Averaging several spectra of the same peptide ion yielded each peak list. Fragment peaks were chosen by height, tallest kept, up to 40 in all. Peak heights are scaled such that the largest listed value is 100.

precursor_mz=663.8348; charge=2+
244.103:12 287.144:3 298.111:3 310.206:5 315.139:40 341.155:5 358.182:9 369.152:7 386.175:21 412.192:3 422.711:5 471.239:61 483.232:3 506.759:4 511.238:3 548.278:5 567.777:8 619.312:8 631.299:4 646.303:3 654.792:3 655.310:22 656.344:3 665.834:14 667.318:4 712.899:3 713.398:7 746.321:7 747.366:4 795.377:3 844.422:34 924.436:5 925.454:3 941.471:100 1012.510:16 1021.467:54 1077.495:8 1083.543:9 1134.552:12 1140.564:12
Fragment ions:
548.28 → y4+
619.31 → y5+
747.37 → y6+
844.42 → y7+
422.71 → y7++
941.47 → y8+
471.24 → y8++
1012.51 → y9+
506.76 → y9++
1083.54 → y10+
1140.56 → y11+
244.10 → b2+
315.14 → b3+
386.18 → b4+
483.23 → b5+
924.44 → y8-NH3+
287.14 → a3+
358.18 → a4+
655.31 → p-NH3++
925.45 → y8-NH3+ isotope
Best hit: WGAAPPQAMLER
Reliability: 99%
PTMs: none
Calculated monoisotopic mass: 1325.6550 Da
Share of listed intensity explained: 70%
Backbone bonds with an ion: 8 of 11

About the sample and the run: Organism(s): Zea mays. Spectra were acquired by CID fragmentation.